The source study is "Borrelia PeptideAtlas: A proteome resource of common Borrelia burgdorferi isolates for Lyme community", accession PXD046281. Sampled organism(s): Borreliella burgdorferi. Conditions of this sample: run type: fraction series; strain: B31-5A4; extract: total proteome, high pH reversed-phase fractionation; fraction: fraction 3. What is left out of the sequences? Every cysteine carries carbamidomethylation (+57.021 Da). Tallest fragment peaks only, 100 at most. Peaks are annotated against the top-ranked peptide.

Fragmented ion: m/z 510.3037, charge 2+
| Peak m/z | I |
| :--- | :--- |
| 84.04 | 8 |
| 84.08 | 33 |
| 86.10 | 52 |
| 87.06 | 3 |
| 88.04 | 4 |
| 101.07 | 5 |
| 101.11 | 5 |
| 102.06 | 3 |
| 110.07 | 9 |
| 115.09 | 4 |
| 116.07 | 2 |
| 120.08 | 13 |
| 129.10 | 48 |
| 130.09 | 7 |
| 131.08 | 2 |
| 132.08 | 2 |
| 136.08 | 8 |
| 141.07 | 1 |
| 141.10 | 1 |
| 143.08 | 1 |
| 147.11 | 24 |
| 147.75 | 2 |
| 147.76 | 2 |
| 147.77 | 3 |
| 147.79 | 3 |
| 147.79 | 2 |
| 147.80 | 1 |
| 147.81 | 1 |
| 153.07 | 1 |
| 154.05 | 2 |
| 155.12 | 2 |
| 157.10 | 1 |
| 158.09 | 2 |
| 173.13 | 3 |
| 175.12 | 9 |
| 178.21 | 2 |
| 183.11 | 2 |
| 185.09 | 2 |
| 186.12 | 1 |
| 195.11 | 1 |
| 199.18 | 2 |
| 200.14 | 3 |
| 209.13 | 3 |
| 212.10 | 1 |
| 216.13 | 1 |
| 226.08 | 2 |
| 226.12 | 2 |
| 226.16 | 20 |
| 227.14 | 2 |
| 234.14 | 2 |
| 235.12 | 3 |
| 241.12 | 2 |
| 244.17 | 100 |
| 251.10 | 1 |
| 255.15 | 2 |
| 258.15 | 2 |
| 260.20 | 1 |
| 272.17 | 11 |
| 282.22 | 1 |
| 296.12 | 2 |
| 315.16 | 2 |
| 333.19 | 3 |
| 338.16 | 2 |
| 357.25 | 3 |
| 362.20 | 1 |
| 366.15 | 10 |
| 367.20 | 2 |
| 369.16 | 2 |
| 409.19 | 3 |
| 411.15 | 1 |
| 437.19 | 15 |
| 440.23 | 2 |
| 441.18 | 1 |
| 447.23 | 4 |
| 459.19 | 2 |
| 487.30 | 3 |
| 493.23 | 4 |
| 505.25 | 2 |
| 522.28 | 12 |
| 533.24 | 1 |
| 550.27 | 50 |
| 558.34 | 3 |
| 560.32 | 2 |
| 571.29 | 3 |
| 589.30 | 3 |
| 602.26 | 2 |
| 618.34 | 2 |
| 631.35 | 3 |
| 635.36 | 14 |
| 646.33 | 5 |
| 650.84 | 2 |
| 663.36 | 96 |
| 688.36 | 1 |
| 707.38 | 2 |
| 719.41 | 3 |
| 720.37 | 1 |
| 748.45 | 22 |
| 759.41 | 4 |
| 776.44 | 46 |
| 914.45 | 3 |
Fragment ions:
- y1, 116.07
- y2, 244.17
- y3, 357.25
- b4, 550.27
- b5, 663.36
- b6, 776.44
- y2-H2O, 226.16
- y2-NH3, 227.14
- b2-H3PO4, 183.11
- b4-NH3, 533.24
- b5-NH3, 646.33
- b6-NH3, 759.41
- a4, 522.28
- a5, 635.36
- a6, 748.45
- imm. K-NH3, 84.08
- imm. L/I, 86.10
- imm. K, 101.11
Peptide candidates:
1) S[+79.9663]ILRIIKP, very strong
Modifications: phosphorylation on S1
Formula: C44H83N12O13P
Precursor error: -1.1 ppm
Matched intensity: 60%
Bond coverage: 4 of 7
Residues the ladder does not order: S1-R4